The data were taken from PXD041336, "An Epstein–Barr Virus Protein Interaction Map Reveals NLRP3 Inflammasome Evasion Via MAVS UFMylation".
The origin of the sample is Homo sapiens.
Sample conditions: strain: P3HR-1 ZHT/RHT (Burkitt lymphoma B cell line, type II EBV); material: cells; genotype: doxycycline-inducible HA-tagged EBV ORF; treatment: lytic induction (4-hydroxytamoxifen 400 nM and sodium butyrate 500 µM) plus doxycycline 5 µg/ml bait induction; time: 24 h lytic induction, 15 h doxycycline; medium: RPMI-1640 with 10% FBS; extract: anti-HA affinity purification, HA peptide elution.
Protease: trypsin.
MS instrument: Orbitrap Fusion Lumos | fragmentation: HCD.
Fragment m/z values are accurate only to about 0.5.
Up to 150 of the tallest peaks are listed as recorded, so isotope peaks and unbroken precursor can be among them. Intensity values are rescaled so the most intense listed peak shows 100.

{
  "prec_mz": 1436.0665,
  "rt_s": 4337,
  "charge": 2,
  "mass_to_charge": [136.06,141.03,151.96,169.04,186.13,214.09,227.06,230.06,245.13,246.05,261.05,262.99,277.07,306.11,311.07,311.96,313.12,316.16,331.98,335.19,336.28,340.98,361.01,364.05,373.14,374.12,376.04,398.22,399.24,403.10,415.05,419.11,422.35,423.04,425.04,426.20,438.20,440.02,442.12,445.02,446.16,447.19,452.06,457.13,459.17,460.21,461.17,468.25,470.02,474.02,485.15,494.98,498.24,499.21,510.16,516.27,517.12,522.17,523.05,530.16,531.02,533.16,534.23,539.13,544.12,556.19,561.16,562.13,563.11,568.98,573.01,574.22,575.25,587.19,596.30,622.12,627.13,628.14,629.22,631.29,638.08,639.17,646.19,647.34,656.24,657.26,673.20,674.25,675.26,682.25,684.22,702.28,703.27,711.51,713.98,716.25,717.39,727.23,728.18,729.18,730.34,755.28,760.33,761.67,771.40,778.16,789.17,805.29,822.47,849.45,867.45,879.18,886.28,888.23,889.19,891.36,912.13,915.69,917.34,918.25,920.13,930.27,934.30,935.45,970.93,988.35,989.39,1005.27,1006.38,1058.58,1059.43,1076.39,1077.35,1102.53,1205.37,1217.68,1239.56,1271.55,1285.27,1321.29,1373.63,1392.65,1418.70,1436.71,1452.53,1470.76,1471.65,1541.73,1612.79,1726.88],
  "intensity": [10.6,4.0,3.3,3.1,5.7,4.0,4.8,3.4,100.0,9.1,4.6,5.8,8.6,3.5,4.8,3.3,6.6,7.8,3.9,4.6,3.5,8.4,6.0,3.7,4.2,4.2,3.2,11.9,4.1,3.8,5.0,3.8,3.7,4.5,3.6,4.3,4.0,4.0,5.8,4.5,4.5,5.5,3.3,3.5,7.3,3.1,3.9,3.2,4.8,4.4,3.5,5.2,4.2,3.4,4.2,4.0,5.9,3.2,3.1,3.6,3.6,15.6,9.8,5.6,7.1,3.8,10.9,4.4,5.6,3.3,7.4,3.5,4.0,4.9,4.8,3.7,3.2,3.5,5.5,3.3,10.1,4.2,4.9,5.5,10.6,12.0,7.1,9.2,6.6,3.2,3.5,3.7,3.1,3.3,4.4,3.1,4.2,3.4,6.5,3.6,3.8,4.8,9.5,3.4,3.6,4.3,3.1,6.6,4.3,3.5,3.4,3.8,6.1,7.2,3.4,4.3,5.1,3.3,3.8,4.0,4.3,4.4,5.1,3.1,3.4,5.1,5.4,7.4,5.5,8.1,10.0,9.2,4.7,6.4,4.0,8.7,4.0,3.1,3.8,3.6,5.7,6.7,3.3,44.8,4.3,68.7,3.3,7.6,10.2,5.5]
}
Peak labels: 245.13 is y2+, 398.22 is a3+, 136.06 is Imm-Y, 760.33 is y7+, 1076.39 is y10-H2O+, 674.25 is a5+, 316.16 is y3+, 573.01 is b4+, 262.99 is b2+, 1373.63 is y13-H2O+, 647.34 is y6+, 629.22 is y6-H2O+, 227.06 is y2-H2O+, 1077.35 is y10-H2O+ isotope, 426.20 is b3+, 498.24 is y5-H2O+, 516.27 is y5+, 918.25 is b7+, 702.28 is b5+, 684.22 is b5-H2O+, 789.17 is b6+
Plausible peptides:
- DM(ox)YM(ox)ESEGGDGYLAPENGYLMEAAPE | 0.90
Chemical formula: C121H175N27O48S3
Calculated monoisotopic mass: 2870.1245 Da
Precursor error: -2.1 ppm
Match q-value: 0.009
Taxon: Homo sapiens
Order not fixed by the main ion series: D1-M2, G8-Y19, E22-A23, P25-E26